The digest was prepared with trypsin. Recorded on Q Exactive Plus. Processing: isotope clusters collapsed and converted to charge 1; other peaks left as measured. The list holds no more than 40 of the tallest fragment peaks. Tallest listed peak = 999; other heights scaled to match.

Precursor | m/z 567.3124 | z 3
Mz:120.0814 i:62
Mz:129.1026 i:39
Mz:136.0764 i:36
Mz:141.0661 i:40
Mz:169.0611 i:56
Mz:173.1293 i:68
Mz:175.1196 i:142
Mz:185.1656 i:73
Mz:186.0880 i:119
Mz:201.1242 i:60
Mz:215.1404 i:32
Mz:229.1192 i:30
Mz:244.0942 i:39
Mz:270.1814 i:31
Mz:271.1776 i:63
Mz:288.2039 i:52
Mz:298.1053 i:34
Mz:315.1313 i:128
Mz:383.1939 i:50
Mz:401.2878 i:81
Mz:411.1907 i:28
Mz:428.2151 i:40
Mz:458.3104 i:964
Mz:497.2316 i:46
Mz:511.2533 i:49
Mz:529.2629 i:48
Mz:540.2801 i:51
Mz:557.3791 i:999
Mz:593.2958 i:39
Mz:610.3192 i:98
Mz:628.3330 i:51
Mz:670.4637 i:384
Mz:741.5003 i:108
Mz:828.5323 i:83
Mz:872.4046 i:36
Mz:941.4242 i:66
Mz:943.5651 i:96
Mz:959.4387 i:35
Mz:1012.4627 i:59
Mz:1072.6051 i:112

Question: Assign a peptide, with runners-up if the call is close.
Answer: ANELTVEDSAIVGIIR (confident)

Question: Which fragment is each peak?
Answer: 175.1196 y1 | 288.2039 y2 | 401.2878 y3 | 458.3104 y4 | 557.3791 y5 | 670.4637 y6 | 741.5003 y7 | 828.5323 y8 | 943.5651 y9 | 1072.6051 y10 | 186.0880 b2 | 315.1313 b3 | 428.2151 b4 | 529.2629 b5 | 628.3330 b6 | 872.4046 b8 | 959.4387 b9 | 271.1776 y2-17 | 169.0611 b2-17 | 298.1053 b3-17 | 411.1907 b4-17 | 511.2533 b5-18 | 610.3192 b6-18 | 941.4242 b9-18 | 1012.4627 b10-18 | 173.1293 internal-TV-28 | 201.1242 internal-TV | 215.1404 internal-LT | 229.1192 internal-VE | 244.0942 internal-NE | 270.1814 internal-IVG

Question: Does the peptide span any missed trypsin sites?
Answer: Zero missed sites.

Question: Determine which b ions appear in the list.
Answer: b2, b3, b4, b5, b6, b8 and b9.

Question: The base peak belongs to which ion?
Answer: Ion y5 is the peak at m/z 557.3791: the last 5 residues (VGIIR), charge 1+.

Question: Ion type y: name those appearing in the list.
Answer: y1, y2, y3, y4, y5, y6, y7, y8, y9 and y10.